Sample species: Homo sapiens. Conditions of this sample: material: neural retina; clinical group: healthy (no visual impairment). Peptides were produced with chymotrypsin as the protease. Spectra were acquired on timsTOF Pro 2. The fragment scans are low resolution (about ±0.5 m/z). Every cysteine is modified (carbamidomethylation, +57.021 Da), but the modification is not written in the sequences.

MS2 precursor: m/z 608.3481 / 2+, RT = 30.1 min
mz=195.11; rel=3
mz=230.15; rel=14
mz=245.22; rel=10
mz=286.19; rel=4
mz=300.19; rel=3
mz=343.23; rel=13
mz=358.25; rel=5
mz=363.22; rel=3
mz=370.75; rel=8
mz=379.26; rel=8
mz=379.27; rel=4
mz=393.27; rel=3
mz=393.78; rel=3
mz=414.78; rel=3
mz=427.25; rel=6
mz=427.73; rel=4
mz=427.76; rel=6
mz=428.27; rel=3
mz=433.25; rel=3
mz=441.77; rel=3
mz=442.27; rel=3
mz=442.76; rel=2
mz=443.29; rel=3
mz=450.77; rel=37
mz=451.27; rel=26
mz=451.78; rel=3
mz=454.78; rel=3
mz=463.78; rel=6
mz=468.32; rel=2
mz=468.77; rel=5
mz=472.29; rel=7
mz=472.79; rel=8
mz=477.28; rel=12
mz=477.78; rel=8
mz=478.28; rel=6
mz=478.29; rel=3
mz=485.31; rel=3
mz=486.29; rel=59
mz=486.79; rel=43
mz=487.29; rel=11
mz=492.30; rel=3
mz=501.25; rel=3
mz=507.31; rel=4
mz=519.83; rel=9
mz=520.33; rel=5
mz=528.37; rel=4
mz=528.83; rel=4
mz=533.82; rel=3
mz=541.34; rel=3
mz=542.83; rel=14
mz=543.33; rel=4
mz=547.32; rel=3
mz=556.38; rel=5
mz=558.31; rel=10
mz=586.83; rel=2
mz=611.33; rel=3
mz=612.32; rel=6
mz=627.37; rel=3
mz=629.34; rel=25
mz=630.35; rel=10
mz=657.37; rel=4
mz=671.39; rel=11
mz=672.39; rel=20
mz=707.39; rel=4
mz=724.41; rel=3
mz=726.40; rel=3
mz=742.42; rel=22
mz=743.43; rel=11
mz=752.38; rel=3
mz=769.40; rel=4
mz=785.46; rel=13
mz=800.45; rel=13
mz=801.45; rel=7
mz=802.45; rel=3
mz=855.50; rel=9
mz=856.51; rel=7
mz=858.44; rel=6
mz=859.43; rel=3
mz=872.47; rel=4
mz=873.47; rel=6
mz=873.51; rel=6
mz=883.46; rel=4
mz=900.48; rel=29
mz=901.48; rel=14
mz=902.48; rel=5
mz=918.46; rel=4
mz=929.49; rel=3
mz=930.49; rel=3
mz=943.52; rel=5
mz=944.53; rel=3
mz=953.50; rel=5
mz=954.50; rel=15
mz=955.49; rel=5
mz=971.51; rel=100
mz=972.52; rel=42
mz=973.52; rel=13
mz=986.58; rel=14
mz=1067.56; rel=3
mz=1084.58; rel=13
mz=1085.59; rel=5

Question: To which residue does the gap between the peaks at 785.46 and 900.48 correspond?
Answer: Gap: 115.02 | Match: aspartate (D) | Residue mass: 115.03

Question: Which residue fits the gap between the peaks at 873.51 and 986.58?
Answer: Peak-to-peak difference 113.07; matches leucine or isoleucine (L/I), residue mass 113.08.

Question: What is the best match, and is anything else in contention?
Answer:
1. TQIKSNIDALL | very high

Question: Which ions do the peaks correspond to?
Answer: y2 245.22; y8 873.51; y9 986.58; b2 230.15; b3 343.23; b5 558.31; b6 672.39; b7 785.46; b8 900.48; b8^2 450.77; b9 971.51; b9^2 486.29; b10 1084.58; b10^2 542.83; y8-H2O 855.50; b5-NH3 541.34; b8-NH3 883.46; b9-H2O 953.50; b9-NH3 954.50; b10-NH3 1067.56; a4 443.29; b8 iso1 901.48; b9-NH3 iso1 955.49; b9 iso1 972.52; b10 iso1 1085.59

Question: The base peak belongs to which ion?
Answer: m/z 971.51 is assigned as b9, that is, the first 9 residues (TQIKSNIDA), charge 1+.